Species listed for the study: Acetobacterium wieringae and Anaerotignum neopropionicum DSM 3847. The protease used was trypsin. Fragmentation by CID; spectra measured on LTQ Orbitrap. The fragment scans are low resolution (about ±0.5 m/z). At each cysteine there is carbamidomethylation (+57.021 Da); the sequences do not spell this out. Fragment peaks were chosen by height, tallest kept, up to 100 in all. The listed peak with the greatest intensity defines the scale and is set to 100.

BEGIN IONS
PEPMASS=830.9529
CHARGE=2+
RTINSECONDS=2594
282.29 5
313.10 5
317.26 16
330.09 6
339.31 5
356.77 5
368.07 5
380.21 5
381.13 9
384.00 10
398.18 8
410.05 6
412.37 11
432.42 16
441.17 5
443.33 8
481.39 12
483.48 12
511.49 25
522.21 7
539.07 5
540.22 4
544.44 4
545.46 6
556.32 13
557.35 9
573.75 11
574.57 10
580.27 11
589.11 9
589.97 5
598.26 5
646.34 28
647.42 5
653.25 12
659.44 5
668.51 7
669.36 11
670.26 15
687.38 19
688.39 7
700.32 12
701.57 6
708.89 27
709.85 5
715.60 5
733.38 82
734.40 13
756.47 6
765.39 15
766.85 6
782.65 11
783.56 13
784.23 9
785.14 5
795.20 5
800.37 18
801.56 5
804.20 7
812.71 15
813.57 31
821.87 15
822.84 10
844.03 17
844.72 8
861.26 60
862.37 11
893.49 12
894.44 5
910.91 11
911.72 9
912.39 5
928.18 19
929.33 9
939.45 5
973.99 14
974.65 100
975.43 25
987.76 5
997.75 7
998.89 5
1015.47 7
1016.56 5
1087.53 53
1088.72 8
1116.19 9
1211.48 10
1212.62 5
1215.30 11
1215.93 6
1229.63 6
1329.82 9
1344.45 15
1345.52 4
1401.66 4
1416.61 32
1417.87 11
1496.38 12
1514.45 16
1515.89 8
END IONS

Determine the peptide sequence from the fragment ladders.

A neutral mass of 1659.891 Da follows from the precursor at m/z 830.9529 with charge 2+.

Start at 19.018 (water plus a proton) and follow the y series from the C-terminus:
y ion 317.26: +298.24 = residues not identified by this step
y ion 432.42: +115.16 = D
y ion 545.46: +113.04 = L/I
y ion 646.34: +100.88 = T
y ion 733.38: +87.04 = S
y ion 861.26: +127.88 = K/Q
y ion 974.65: +113.39 = L/I
y ion 1087.53: +112.88 = L/I
y ion 1329.82: +242.29 = possibly E + L/I, or K/Q + N (order not shown)
y ion 1416.61: +86.79 = S
Spacing between the final y ion and MH+: 244.29 = possibly D + E, or F + P, or L/I + M, or M(+15.99) + P (order not shown)

b series, reading in from the N-terminus, initial value a proton (1.007):
b ion 687.38: +686.37 = residues not identified by this step
b ion 800.37: +112.99 = L/I
b ion 1015.47: +215.10 = possibly K/Q + S, or N + T (order not shown)
b ion 1229.63: +214.16 = possibly D + V, or L/I + T (order not shown)
b ion 1344.45: +114.82 = D
b ion 1401.66: +57.21 = G
From: last b ion; to: whole peptide (MH+ - H2O); difference: 241.23 = possibly K/Q + L/I (order not shown)

Reading, N- to C-terminus: [gap 244.29]S[gap 242.29]LL(K/Q)STLDG[gap 241.23] (unresolved stretches are given as masses). Mass does not tell L from I, so L stands for either.

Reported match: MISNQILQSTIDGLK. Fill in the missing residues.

MI accounts for the 244.29 gap (calc. 244.125).
NQ accounts for the 242.29 gap (calc. 242.102).
LK accounts for the 241.23 gap (calc. 241.179).
Peptide mass: 1659.887 Da (calculated).

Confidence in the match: near certain, 99%
Fragment assignments: 974.65 is y9, 733.38 is y7, 861.26 is y8, 1087.53 is y10, 1416.61 is y13, 646.34 is y6, 708.89 is y13 2+, 687.38 is b6, 800.37 is b7, 432.42 is y4, 317.26 is y3, 670.26 is b6-NH3, 1344.45 is b12, 765.39 is y14 2+, 821.87 is parent-H2O 2+, 556.32 is b5-H2O, 734.40 is y7 13C, 862.37 is y8 13C, 669.36 is b6-H2O, 1211.48 is b11-H2O, 1329.82 is y12, 1088.72 is y10 13C, 688.39 is b6 13C, 1015.47 is b9, 1229.63 is b11, 545.46 is y5, 1016.56 is b9 13C, 647.42 is y6 13C, 801.56 is b7 13C, 659.44 is a6, 1345.52 is b12 13C, 544.44 is y10 2+, 1401.66 is b13